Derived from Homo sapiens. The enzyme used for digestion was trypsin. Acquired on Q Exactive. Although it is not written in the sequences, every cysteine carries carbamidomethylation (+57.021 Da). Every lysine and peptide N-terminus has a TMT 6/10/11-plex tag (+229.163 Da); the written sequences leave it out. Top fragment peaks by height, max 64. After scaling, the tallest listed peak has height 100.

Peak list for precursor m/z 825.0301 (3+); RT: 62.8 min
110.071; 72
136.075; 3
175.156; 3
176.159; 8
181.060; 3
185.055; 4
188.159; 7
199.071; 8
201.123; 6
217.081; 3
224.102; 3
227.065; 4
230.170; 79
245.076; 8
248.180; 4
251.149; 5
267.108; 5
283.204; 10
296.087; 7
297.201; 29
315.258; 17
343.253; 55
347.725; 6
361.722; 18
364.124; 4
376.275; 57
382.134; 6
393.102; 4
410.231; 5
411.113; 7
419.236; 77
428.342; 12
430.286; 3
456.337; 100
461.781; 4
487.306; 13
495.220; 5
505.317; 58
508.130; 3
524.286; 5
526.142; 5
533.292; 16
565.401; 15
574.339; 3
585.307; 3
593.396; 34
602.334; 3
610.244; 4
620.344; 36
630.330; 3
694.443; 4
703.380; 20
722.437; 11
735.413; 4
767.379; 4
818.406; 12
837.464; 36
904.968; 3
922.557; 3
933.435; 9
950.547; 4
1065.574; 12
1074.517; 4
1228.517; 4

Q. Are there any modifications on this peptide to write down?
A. Yes. On the peptide: phosphorylation on S9 and oxidation on M13.

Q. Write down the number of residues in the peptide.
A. 16 amino acid residues.

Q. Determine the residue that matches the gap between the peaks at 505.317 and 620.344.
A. The two peaks differ by 115.027; this matches aspartate (D), residue mass 115.027.

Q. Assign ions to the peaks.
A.
ion	m/z
y1	376.275
y2	505.317
y3	620.344
y4	767.379
b1	343.253
b2	456.337
b3	593.396
b3++	297.201
b4	722.437
b4++	361.722
b5	837.464
b5++	419.236
b6	950.547
b7	1065.574
b7++	533.292
y2-H2O	487.306
y3-H2O	602.334
y4-CH4SO	703.380
y5-CH4SO	818.406
y6-CH4SO	933.435
b5-H2O++	410.231
b7-H2O++	524.286
a1	315.258
a2	428.342
a3	565.401
a4	694.443
a6	922.557
ED-CO internal	217.081
ED-H2O internal	227.065
ED internal	245.076
LH internal	251.149
HE internal	267.108
HED-H2O internal	364.124
HED internal	382.134
LHED internal	495.220
imm H	110.071
tag ion	230.170

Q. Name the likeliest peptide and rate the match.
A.
#1 LLHEDLDES(+79.97)DDDM(+15.99)DEK (prob. 0.99)